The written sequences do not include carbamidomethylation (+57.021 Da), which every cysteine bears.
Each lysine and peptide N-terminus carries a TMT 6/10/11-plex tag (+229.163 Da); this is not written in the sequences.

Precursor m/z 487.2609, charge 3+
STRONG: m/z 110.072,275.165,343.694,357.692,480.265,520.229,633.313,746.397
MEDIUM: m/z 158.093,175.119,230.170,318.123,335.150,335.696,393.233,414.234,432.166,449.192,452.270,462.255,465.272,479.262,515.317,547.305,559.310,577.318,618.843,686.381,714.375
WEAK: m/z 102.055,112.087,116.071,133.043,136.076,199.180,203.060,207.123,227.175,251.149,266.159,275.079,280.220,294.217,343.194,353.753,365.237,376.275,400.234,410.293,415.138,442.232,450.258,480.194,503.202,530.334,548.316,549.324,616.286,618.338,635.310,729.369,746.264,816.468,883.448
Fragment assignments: H immonium = 110.072 | R-NH3 immonium = 112.087 | C(cam) immonium = 133.043 | Y immonium = 136.076 | y1-NH3 = 158.093 | y1 = 175.119 | int LL-CO = 199.180 | int LL = 227.175 | whole tag = 230.170 | int HL = 251.149 | int NC = 275.079 | y2-NH3 = 318.123 | y2 = 335.150 | b4^2 = 357.692 | a1 = 365.237 | b1 = 393.233 | b5^2 = 414.234 | y3-NH3 = 432.166 | y7^2 = 442.232 | y3 = 449.192 | a2 = 452.270 | b2-H2O = 462.255 | b2 = 480.265 | y4-NH3 = 503.202 | y4 = 520.229 | a3 = 549.324 | b3-H2O = 559.310 | b3 = 577.318 | y5-NH3 = 616.286 | y5 = 633.313 | a4 = 686.381 | b4 = 714.375 | y6-NH3 = 729.369 | y6 = 746.397 | y7 = 883.448
Possible peptides:
  YSPHLLANCR | 99%
Modifications: only the fixed ones
Elemental formula: C61[13C]4H103N18[15N]O17S
Monoisotopic mass: 1458.7605 Da
Matched intensity: 78%
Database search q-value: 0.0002
From protein: Adenosine deaminase (ADA, Q5ZKP6)
Residues: 103-112
Protein's organism: Gallus gallus
Neutral mass: 1458.761 Da
Residues whose order the peaks leave open: none

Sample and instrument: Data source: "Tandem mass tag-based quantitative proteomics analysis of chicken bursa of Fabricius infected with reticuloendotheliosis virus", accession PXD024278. The sample was sourced from Gallus gallus. Sample conditions: strain: specific-pathogen-free chicken; material: bursa of Fabricius; fraction: 5. Digestion of the proteins employed trypsin. Fragment spectra were generated by HCD and measured on Q Exactive Plus.